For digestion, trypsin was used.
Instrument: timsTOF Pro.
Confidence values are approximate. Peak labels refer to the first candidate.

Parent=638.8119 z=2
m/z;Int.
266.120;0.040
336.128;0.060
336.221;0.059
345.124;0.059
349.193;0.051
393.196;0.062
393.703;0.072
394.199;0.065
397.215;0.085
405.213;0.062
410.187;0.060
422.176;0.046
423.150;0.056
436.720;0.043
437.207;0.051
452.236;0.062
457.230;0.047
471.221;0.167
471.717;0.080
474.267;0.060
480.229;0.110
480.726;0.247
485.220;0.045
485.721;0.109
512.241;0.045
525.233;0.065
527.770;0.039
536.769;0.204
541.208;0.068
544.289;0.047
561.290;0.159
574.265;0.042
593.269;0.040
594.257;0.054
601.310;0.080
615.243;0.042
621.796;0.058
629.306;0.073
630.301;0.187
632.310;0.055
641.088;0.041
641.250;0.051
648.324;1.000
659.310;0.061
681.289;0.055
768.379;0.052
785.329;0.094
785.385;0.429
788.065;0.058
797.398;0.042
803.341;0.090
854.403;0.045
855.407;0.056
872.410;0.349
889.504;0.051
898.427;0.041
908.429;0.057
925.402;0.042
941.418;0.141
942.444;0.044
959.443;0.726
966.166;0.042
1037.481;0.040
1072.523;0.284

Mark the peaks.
[(393.20, "y7^2+"), (405.21, "b4"), (436.72, "y8^2+"), (457.23, "y4-17"), (471.22, "y9-18^2+"), (471.72, "y9-17^2+"), (474.27, "y4"), (480.23, "y9^2+"), (527.77, "y10-18^2+"), (536.77, "y10^2+"), (561.29, "y5"), (601.31, "y11-18^2+"), (629.31, "b6"), (630.30, "prec-17^2+"), (648.32, "y6"), (768.38, "y7-17"), (785.39, "y7"), (854.40, "y8-18"), (855.41, "y8-17"), (872.41, "y8"), (942.44, "y9-17"), (959.44, "y9"), (1072.52, "y10")]

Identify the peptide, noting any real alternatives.
1. GFLSSHSSEGLR | very high, 99%

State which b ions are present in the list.
b4 and b6.